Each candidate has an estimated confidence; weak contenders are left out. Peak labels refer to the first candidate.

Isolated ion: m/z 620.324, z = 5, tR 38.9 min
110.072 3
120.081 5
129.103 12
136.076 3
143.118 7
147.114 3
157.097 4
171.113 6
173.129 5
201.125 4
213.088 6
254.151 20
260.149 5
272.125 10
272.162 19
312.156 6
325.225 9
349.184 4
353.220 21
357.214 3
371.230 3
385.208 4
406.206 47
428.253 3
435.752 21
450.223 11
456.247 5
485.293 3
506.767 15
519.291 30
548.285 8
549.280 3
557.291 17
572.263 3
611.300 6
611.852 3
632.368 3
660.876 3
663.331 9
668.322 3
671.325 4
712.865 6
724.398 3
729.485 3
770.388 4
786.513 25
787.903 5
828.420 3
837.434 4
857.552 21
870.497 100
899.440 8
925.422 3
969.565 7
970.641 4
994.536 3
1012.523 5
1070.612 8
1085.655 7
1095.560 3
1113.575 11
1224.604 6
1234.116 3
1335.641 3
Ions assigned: 349.184 -> y3; 406.206 -> y4; 519.291 -> y5; 260.149 -> y5^2+; 994.536 -> y10; 787.903 -> y15^2+; 837.434 -> y16^2+; 572.263 -> b4; 671.325 -> b5; 899.440 -> b7; 450.223 -> b7^2+; 1012.523 -> b8; 506.767 -> b8^2+; 1113.575 -> b9; 557.291 -> b9^2+; 663.331 -> b11^2+; 712.865 -> b12^2+; 1095.560 -> b9-H2O; 548.285 -> b9-H2O^2+; 1224.604 -> b22-H2O^2+; 312.156 -> int(PDV); 110.072 -> imm(H); 120.081 -> imm(F); 136.076 -> imm(Y)
First choice: YRHDVVELTPDVVSDIHQFGGTILGSSR, confident, 99%
Mods: none
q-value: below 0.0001
Source protein: ATP-dependent 6-phosphofructokinase (pfkA, Q72AD6)
Protein's organism: Nitratidesulfovibrio vulgaris
Measured neutral mass: 3096.584 Da
Order taken from the database: Y1-D4, V6-E7, P10-D11, S14-Q18, F19-I23, S26-R28
Looks chimeric with: GLTVPDVIDAIK [z=2] - 147.114 -> y1; 171.113 -> b2; 272.162 -> b3; 371.230 -> b4; 870.497 -> y8; 969.565 -> y9; 1070.612 -> y10

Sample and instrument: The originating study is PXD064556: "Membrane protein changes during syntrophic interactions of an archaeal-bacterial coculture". The study's record names Nitratidesulfovibrio vulgaris str. Hildenborough and Methanococcus maripaludis S2. Recorded for this sample: material: whole cells; medium: CCMA medium, anaerobic, 37 °C; time: stationary phase. The protease used was trypsin. Instrument: Orbitrap Exploris 480, HCD.